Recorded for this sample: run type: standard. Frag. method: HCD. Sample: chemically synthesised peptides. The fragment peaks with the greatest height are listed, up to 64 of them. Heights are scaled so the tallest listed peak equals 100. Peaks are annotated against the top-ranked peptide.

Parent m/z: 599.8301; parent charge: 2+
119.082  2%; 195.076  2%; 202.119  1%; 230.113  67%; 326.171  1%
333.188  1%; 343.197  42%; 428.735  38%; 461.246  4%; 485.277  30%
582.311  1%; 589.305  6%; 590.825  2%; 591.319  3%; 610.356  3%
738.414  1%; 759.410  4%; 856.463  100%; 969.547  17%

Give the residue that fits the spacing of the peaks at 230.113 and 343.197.
The spacing of 113.084 matches leucine or isoleucine (L/I), whose residue mass is 113.084.

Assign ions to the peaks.
333.188 [y3 +ASR], 461.246 [y5 +GA], 589.305 [y6 +Q], 759.410 [y8 +GI], 856.463 [y9 +P], 428.735 [y9++], 969.547 [y10 +L], 485.277 [y10++], 230.113 [b2 +TQ], 343.197 [b3 +L], 610.356 [b6 +PGI], 738.414 [b7 +Q], 326.171 [b3-NH3], 202.119 [a2], 590.825 [prec-H2O++], 591.319 [prec-NH3++]

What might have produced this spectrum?
TQLPGIQGAASR (confidence 99%)

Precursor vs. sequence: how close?
From the calculated m/z, 599.8306, an error of -0.8 ppm follows.